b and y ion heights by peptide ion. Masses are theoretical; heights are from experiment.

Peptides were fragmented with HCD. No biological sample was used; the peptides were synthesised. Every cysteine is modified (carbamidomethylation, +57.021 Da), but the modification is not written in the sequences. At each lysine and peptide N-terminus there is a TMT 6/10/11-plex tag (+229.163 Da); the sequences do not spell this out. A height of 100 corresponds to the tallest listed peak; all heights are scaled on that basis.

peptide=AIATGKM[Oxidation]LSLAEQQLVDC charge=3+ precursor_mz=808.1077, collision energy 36
179.048 88 y1+
294.075 100 y2+
301.207 15 b1+
393.144 9 y3+
414.291 16 b2+
485.328 13 b3+
500.831 12 b6++
574.349 26 b7++
586.376 9 b4+
630.891 38 b8++
643.398 5 b5+
674.407 62 b9++
730.949 79 b10++
766.468 96 b11++
830.989 92 b12++
895.018 60 b13++
959.048 55 b14++
1015.590 11 b15++

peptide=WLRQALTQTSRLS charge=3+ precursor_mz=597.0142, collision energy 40
106.050 14 y1+
219.134 16 y2+
343.221 49 b3++
407.250 22 b4++
416.250 58 b1+
442.769 28 b5++
462.267 22 y4+
499.311 30 b6++
529.334 62 b2+
549.835 52 b7++
563.315 53 y5+
613.864 63 b8++
664.388 34 b9++
685.435 28 b3+
687.397 25 y12++
691.373 53 y6+
707.904 47 b10++
785.954 16 b11++
792.421 100 y7+
905.505 44 y8+
976.542 22 y9+
1104.601 27 y10+

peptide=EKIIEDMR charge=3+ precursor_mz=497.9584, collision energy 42
175.119 22 y1+
306.159 100 y2+
358.739 9 b2++
415.281 13 b3++
421.186 3 y3+
471.823 8 b4++
536.344 9 b5++
550.229 1 y4+
567.331 2 y7++
593.858 36 b6++
663.313 2 y5+
776.397 2 y6+

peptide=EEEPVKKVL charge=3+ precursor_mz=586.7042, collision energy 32
231.170 3 y2+
359.213 16 b1+
473.347 5 y4++
488.255 16 b2+
571.407 100 y6++
588.428 9 y3+
617.298 43 b3+
635.929 24 y7++
700.450 25 y8++
764.471 4 b7++
813.419 2 b5+

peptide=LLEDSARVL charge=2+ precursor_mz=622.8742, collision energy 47
132.102 8 y1+
231.170 26 y2+
343.254 90 b1+
387.271 9 y3+
456.338 46 b2+
458.309 10 y4+
507.793 11 b7++
545.341 97 y5+
585.381 41 b3+
660.367 20 y6+
700.408 100 b4+
787.440 40 b5+
789.410 14 y7+
858.477 18 b6+
902.494 18 y8+

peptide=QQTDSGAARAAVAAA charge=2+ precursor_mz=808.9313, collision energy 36
161.092 11 y2+
232.129 3 y3+
358.229 67 b1+
486.287 30 b2+
572.799 28 b9++
587.335 13 b3+
608.318 13 b10++
629.373 5 y7+
693.370 32 b12++
700.410 5 y8+
702.362 81 b4+
728.889 43 b13++
764.407 32 b14++
771.447 3 y9+
789.394 11 b5+
828.469 11 y10+
846.415 17 b6+
915.501 100 y11+
917.453 24 b7+
988.490 13 b8+
1030.528 13 y12+
1131.575 20 y13+
1259.634 28 y14+

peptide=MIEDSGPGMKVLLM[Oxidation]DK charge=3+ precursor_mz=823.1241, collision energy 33
361.211 43 b1+
376.276 100 y1+
474.295 19 b2+
491.303 14 y2+
603.337 19 b3+
638.338 10 y3+
718.364 67 b4+
751.422 14 y4+
752.899 52 b10++
805.396 10 b5+
831.988 5 y11++
858.975 43 b12++
862.418 10 b6+
864.506 10 y5+
875.504 24 y12++
915.517 24 b13++
933.017 5 y13++
997.539 5 y14++
1016.492 5 b8+
1046.548 14 b15++
1054.081 5 y15++

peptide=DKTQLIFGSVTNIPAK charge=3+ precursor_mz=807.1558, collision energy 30
272.686 8 y3++
345.197 3 b1+
376.276 10 y1+
402.255 1 b3++
447.313 5 y2+
466.284 6 b4++
522.826 19 b5++
544.366 100 y3+
579.368 31 b6++
652.903 17 b7++
657.450 8 y4+
681.413 13 b8++
724.929 24 b9++
771.493 9 y5+
774.464 18 b10++
824.987 21 b11++
859.506 2 y14++
872.540 16 y6+
882.009 35 b12++
931.561 1 b4+
938.551 32 b13++
971.609 2 y7+
1044.645 2 b5+
1115.662 4 y9+
1157.729 4 b6+
1262.731 3 y10+
1304.798 1 b7+
1361.819 1 b8+
1448.851 1 b9+

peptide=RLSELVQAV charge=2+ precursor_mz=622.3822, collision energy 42
118.086 22 y1+
189.123 13 y2+
317.182 2 y3+
358.219 100 b4++
386.271 8 b1+
414.761 53 b5++
464.295 39 b6++
499.355 1 b2+
528.324 38 b7++
563.843 3 b8++
586.387 4 b3+
715.430 54 b4+
828.514 39 b5+
927.582 23 b6+
1055.641 6 b7+